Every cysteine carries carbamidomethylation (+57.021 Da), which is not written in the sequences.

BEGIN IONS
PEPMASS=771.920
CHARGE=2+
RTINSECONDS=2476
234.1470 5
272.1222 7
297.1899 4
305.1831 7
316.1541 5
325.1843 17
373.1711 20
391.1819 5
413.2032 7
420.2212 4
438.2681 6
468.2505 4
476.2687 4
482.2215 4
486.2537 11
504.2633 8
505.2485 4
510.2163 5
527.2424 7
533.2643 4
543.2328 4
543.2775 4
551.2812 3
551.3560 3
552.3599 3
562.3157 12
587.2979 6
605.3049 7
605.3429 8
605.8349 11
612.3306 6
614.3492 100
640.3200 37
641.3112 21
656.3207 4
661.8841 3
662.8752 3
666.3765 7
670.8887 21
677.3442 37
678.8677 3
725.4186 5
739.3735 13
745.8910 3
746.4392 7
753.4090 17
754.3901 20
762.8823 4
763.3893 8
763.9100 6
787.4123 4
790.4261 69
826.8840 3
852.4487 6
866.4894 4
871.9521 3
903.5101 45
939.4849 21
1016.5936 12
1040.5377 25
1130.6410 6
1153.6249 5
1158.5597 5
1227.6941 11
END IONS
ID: SDLPNLLLDSGIASK - almost certain
Mods: none; Chemical formula: C67H115N17O24; Matched intensity: 66%; Measured neutral mass: 1541.825 Da; Order not shown by the fragments: S1-D2, S10-I12, S14-K15
Assignments: {"234.15": "y2", "305.18": "y3", "316.15": "b3", "325.18": "internal LPN", "373.17": "internal LDSG", "413.20": "b4", "438.27": "internal LPNL", "510.22": "b5-NH3", "527.24": "b5", "551.36": "internal PNLLL", "562.32": "y6", "605.34": "y12-H2O 2+", "605.83": "y12-NH3 2+", "612.33": "a6", "614.35": "y12 2+", "640.32": "b6", "661.88": "y13-H2O 2+", "666.38": "internal PNLLLD", "670.89": "y13 2+", "677.34": "y7", "725.42": "a7", "753.41": "b7", "790.43": "y8", "866.49": "b8", "903.51": "y9", "1016.59": "y10", "1130.64": "y11", "1227.69": "y12"}
Another precursor seems to contribute: STTTITSIVGYWSK, charge 2, m/z 772.40; its peaks: b4 391.18, y3 420.22, b5 504.26, y6 739.37, y8 939.48, y9 1040.54, y10 1153.62

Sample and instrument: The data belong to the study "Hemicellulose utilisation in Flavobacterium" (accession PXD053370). Origin (species): Flavobacterium sp. F52. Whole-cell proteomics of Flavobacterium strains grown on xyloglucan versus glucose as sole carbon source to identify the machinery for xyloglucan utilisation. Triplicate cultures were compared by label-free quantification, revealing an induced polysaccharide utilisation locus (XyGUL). Sample conditions: strain: DSM2064 (UW101); material: whole cells; medium: minimal A medium with glucose. Digestion was done with trypsin. The measurements were made on Orbitrap Fusion.